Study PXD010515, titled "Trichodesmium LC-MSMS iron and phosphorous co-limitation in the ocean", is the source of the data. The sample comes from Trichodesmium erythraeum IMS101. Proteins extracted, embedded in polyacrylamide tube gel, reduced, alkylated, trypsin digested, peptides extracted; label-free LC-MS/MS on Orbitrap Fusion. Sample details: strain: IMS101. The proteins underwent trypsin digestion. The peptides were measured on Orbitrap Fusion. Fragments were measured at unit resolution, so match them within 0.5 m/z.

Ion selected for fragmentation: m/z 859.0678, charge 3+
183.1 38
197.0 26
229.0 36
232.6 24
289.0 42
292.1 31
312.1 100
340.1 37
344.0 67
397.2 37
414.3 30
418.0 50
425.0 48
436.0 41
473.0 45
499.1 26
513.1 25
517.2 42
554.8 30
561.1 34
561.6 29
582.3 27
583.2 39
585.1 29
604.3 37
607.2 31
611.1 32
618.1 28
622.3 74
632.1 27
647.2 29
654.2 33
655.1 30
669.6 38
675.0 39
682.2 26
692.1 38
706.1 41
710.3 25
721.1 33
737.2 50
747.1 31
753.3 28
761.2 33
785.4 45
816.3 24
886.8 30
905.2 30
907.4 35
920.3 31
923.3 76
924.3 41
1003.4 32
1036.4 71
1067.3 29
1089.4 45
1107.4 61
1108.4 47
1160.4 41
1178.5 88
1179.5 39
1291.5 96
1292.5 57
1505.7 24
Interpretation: [-17.0265]-QAEIC[+57.0215]QEVEDVLAAIWDSHGHGK - high
Molecular formula: C111H167N31O38S
Explained intensity: 44%
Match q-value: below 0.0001
Protein match: Isocitrate dehydrogenase [NADP] (Tery_0071, Q11A94)
Position in protein: 303-325
Protein's organism: Trichodesmium erythraeum
Measured neutral mass: 2574.182 Da
Fragment assignments: 183.1: b2, 312.1: b3, 425.0: b4, 585.1: b5, 622.3: y6, 737.2: y7, 753.3: y14^2, 816.3: y22-18^3 or y22-17^3, 905.2: y8-18, 920.3: b16^2, 923.3: y8, 924.3: y8 iso1, 1036.4: y9, 1067.3: y19-17^2 or y19-18^2, 1089.4: b19^2, 1107.4: y10, 1108.4: y10 iso1, 1178.5: y11, 1179.5: y11 iso1, 1291.5: y12, 1292.5: y12 iso1, 1505.7: y14